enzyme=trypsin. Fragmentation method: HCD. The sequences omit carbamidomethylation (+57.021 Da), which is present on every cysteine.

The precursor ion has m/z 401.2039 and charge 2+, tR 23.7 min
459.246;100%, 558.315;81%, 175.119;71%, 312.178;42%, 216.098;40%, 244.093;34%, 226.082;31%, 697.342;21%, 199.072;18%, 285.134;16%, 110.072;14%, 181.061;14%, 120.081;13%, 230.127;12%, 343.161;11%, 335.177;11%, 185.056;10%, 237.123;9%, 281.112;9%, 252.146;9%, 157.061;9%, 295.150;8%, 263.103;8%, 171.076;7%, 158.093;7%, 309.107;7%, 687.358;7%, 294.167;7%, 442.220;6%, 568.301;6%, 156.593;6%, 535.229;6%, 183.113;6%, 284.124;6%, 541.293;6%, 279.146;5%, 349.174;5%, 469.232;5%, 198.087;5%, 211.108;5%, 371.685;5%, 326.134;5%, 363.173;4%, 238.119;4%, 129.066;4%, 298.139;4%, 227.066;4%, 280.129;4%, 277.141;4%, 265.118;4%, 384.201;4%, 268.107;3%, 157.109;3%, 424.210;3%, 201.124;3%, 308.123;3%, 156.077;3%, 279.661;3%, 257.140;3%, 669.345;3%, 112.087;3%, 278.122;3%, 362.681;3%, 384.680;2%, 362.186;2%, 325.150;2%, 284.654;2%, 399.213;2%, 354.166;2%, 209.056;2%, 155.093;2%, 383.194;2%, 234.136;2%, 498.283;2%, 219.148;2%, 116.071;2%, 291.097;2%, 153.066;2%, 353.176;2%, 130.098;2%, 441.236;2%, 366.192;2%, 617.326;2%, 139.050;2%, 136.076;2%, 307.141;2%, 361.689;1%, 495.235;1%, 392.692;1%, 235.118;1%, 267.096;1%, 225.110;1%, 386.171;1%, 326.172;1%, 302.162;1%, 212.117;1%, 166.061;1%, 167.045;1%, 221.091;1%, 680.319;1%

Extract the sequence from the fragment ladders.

Precursor (2+) at m/z 401.2039: neutral mass 800.393 Da.

With water plus a proton (19.018) as the starting point, the y ladder from the C-terminus reads:
y1 175.119: +156.101 = R
y2 312.178: +137.059 = H
y3 459.246: +147.068 = F
y4 558.315: +99.069 = V
y5 687.358: +129.043 = E
Gap from the last y ion to MH+: 114.04 = N

For the b series, read from the N-terminus and start from a proton (1.007):
b2 244.093: +243.086 = perhaps D + Q, or E + N, or G + W (order unknown)
b3 343.161: +99.068 = V
From the end of the b ladder to the whole peptide (MH+, less water): 440.23 = a gap of unknown composition

The peptide matched here is NEVFHR; its mass is calculated as 800.393 Da.

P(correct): 99%
Peak labels: Imm-H 110.072, Imm-R-NH3 112.087, Imm-F 120.081, y1-H2O 157.109, y1-NH3 158.093, y1 175.119, a2 216.098, b2-H2O 226.082, b2-NH3 227.066, b2 244.093, internal-FH-CO 257.140, y4^2+ 279.661, internal-FH 285.134, y2-H2O 294.167, y2-NH3 295.150, y2 312.178, b3-H2O 325.150, b3-NH3 326.134, y5-H2O^2+ 335.177, b3 343.161, internal-VFH 384.201, p-NH3^2+ 392.692, y3-H2O 441.236, y3-NH3 442.220, y3 459.246, y4-NH3 541.293, y4 558.315, y5-H2O 669.345, y5 687.358